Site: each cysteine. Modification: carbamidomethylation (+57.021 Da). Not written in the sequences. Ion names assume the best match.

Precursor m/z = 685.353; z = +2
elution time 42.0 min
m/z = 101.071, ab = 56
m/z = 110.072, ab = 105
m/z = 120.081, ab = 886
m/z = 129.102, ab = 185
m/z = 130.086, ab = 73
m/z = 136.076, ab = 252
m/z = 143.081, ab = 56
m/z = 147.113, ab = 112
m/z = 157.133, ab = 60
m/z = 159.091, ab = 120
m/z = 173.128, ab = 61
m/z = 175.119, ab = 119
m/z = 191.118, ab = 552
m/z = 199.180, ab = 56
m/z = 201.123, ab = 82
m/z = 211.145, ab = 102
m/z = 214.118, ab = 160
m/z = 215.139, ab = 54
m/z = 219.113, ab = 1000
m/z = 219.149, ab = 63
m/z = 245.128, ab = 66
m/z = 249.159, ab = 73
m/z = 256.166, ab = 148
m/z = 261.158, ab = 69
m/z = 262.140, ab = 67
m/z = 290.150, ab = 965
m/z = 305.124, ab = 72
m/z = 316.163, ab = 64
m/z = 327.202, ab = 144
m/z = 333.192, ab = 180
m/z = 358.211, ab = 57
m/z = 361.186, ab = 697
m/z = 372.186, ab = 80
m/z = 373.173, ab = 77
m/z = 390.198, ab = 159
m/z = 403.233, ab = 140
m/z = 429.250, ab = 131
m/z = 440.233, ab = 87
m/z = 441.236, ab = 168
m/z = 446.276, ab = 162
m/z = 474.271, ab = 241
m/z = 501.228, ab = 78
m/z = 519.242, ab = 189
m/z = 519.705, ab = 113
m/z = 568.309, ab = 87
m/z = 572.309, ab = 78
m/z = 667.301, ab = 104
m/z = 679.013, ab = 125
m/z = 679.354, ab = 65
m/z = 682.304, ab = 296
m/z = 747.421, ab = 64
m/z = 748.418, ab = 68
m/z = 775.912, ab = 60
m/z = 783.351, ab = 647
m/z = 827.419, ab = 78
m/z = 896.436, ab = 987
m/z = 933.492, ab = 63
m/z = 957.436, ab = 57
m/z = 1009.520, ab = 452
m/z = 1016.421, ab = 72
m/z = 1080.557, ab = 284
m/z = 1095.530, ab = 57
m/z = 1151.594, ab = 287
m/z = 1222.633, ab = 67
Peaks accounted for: immonium Q = 101.071, immonium F = 120.081, y1-18 = 129.102, y1-17 = 130.086, immonium Y = 136.076, int. AA = 143.081, y1 = 147.113, a2 = 191.118, int. AAA = 214.118, int. IT = 215.139, b2 = 219.113, int. AAI = 256.166, y2 = 262.140, b3 = 290.150, int. AAAI = 327.202, a4 = 333.192, b4 = 361.186, y3-18 = 372.186, y3-17 = 373.173, y3 = 390.198, a5 = 446.276, b5 = 474.271, y4-18 = 501.228, y4 = 519.242, y5 = 682.304, y6 = 783.351, y7 = 896.436, y8 = 1009.520, y9 = 1080.557, y10 = 1151.594, y11 = 1222.633
Best hit: FAAAIITYEQDK, secure, 99%
PTMs: none | Theoretical neutral mass: 1368.6925 Da | Share of listed intensity explained: 78% | Protein match: Trans-1,2-dihydrobenzene-1,2-diol dehydrogenase (PSYICH_LOCUS4886, A0A9P0CIA7) | Residues: 211-222 | Measured neutral mass: 1368.691 Da

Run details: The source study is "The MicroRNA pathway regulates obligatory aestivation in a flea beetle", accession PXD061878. Sample from Psylliodes chrysocephalus. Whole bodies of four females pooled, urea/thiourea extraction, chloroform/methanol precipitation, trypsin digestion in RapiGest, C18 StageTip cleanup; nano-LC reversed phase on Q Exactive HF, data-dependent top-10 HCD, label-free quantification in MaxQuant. Conditions of this sample: material: whole body, adult females (pool of 4). enzyme=trypsin. Tandem mass spectra were obtained by HCD.